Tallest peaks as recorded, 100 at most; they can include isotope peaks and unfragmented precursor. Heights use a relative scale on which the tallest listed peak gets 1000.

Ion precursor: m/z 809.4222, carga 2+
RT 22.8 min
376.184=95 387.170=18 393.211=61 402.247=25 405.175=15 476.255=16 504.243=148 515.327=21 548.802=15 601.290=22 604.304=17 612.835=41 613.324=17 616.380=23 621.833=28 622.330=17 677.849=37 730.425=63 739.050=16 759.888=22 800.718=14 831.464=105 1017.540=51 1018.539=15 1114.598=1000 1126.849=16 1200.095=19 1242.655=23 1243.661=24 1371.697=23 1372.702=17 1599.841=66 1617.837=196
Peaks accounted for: 1114.598 = y9, 1617.837 = precursor, 504.243 = b4, 831.464 = y7, 376.184 = b3, 730.425 = y6, 1017.540 = y8, 612.835 = y10-H2O++, 677.849 = y11-NH3++, 621.833 = y10++, 402.247 = y3, 1243.661 = y10 iso1, 1371.697 = y11, 616.380 = y5, 1242.655 = y10, 601.290 = b5, 759.888 = y12++, 515.327 = y4, 613.324 = y10-NH3++, 1372.702 = y11 iso1, 622.330 = y10++ iso1, 1018.539 = y8 iso1, 405.175 = int. FEQ, 548.802 = y9-H2O++
Proposed peptide: VFEQPWTNTLQVR
Estimated probability: 0.99
Modifications: none
Chemical formula: C74H112N20O21
Theoretical neutral mass: 1616.8311 Da
Explained intensity: 89%
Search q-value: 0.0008
Measured neutral mass: 1616.830 Da
Specificity: one end was not made by the enzyme
Order not fixed by the main ion series: Q11-R13

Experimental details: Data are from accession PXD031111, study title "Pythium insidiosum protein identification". The sample analysed here came from Pythium sp. PV So7. Protein cleavage by trypsin. MS instrument: Bruker Daltonics micrOTOF series.